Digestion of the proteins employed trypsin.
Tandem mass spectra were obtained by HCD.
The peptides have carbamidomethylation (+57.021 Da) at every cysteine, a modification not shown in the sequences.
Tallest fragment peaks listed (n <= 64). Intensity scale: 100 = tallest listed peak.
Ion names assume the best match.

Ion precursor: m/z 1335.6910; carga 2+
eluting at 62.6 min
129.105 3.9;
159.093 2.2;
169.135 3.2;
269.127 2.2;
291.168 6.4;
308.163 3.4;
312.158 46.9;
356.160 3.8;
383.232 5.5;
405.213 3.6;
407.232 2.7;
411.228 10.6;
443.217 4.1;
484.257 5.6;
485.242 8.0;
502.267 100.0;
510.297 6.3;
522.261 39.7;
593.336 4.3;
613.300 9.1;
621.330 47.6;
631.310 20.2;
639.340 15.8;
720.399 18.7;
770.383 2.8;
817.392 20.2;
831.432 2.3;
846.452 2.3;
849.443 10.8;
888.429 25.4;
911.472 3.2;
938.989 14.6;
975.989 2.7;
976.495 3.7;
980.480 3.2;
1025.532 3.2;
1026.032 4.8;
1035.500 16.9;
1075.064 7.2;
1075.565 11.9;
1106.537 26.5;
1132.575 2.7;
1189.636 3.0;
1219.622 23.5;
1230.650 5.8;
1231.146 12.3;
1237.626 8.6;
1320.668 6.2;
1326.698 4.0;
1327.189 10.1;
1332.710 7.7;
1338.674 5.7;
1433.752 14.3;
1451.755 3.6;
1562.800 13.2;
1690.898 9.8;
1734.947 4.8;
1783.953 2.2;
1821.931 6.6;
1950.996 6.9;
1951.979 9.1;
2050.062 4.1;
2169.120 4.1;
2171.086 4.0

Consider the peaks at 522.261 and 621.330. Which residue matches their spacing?
The gap amounts to 99.069; the matching residue is valine (V) at residue mass 99.068.

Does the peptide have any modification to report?
Yes. Mods: cyclisation to pyroglutamate on the N-terminus.

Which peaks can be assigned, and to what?
291.168,y3+
405.213,y4+
502.267,y5+
631.310,y6+
817.392,y7+
888.429,y8+
1035.500,y9+
1106.537,y10+
1219.622,y11+
1332.710,y12+
1433.752,y13+
1562.800,y14+
1690.898,y15+
1821.931,y16+
911.472,y16++
1950.996,y17+
975.989,y17++
2050.062,y18+
1025.532,y18++
1075.064,y19++
1132.575,y20++
1230.650,y22++
308.163,b3+
407.232,b4+
522.261,b5+
621.330,b6+
720.399,b7+
849.443,b8+
980.480,b9+
1237.626,b11+
1338.674,b12+
1451.755,b13+
2169.120,b19+
484.257,y5-H2O+
485.242,y5-NH3+
613.300,y6-H2O+
831.432,b8-H2O+
1320.668,b12-H2O+
593.336,a6+
269.127,int PNG
312.158,int PVD
356.160,int PNGS
411.228,int VPVD
443.217,int DVVE
510.297,int PVDVV
639.340,int PVDVVE
159.093,imm. W
976.495,y17++ isotope
1026.032,y18++ isotope
1075.565,y19++ isotope
1231.146,y22++ isotope

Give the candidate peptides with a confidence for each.
(pyro)-QVPVDVVEMKETIIAFAWEPNGSK
Estimated confidence: 99%

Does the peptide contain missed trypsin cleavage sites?
n = 1; after K10.